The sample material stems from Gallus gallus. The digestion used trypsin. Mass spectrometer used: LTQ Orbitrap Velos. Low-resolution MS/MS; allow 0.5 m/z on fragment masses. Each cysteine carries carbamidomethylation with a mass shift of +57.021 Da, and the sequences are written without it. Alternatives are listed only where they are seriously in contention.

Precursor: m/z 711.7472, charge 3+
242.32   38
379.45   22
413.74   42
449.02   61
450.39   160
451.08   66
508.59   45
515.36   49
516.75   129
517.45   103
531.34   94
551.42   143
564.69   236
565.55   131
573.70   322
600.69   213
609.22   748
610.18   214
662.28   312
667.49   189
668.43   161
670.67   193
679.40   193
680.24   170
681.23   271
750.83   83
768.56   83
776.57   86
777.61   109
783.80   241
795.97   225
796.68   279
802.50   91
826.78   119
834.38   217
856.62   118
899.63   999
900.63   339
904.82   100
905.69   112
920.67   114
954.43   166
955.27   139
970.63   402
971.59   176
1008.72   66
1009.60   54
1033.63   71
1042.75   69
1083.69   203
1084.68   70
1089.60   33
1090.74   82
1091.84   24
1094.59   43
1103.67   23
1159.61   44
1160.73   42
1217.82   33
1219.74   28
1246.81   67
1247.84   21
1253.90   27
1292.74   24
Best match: QPLKTPEQKLAPADTLVGVK 0.90
Modified residues: none
Elemental formula: C96H165N25O29
Matched intensity: 51%
Bond coverage: 9 of 19
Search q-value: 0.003
Source protein: Marker of proliferation Ki-67 (MKI67, A0A8V0XI12)
Organism: Gallus gallus
Observed mass: 2132.220 Da
Residues whose order the peaks leave open: Q1-P2, L3-K4, P6-E7, Q8-K9, A13-T15, L16-K20
Ion assignments: y5 = 515.36, y8 +ADT = 802.50, y9 +P = 899.63, y10 +A = 970.63, y11 +L = 1083.69, y13++ +QK = 670.67, y15++ +PE = 783.80, y16++ +T = 834.38, y18++ +LK = 954.43, b5-NH3 = 551.42, b7-H2O = 776.57, b7-NH3 = 777.61, b9-NH3 = 1033.63, b10-H2O++ = 573.70, b11-NH3 = 1217.82, b11-H2O++ = 609.22, b4-NH3 or y9++ = 450.39, y9 13C = 900.63, y10 13C = 971.59, y11 13C = 1084.68